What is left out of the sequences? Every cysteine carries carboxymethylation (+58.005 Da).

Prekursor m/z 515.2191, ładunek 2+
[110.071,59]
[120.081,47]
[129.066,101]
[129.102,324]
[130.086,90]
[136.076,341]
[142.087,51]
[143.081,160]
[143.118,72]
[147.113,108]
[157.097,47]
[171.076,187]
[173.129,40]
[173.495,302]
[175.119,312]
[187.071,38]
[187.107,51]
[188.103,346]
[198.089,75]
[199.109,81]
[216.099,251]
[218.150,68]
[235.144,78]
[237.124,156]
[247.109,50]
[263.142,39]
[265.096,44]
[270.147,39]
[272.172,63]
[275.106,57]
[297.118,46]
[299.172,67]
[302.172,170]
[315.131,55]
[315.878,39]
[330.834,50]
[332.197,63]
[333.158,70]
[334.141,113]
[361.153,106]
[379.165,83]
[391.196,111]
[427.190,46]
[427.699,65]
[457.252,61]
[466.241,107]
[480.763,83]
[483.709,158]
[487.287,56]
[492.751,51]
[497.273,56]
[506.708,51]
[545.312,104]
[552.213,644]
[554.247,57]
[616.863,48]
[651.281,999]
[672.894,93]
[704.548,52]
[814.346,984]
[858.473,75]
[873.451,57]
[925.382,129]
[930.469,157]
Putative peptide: NTYVCSER
P(correct): 99%
Alternatives: none
Modified residues: only the fixed ones
Calculated mass: 1028.4233 Da
Error: +0.3 ppm
Intensity explained: 50%
Protein match: MAP/microtubule affinity-regulating kinase 3 (MARK3, P27448)
Residues: 506-513
Taxon: Homo sapiens
Precursor neutral mass: 1028.424 Da
Residues the ladder does not order: N1-T2, S6-E7
Identified fragments:
136.076 → imm(Y)
175.119 → y1
188.103 → a2
198.089 → b2-H2O
216.099 → b2
235.144 → int. YV-CO
263.142 → int. YV
361.153 → b3-H2O
379.165 → b3
391.196 → y3
506.708 → prec-NH3^2+
552.213 → y4
651.281 → y5
814.346 → y6

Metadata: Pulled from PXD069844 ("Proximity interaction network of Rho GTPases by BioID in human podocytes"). Origin (species): Homo sapiens. Sample details: material: immortalized podocytes, streptavidin pulldown; treatment: BioID bait Cdc42; genotype: wild type. Protease used: trypsin. Tandem mass spectra were obtained on Orbitrap Fusion.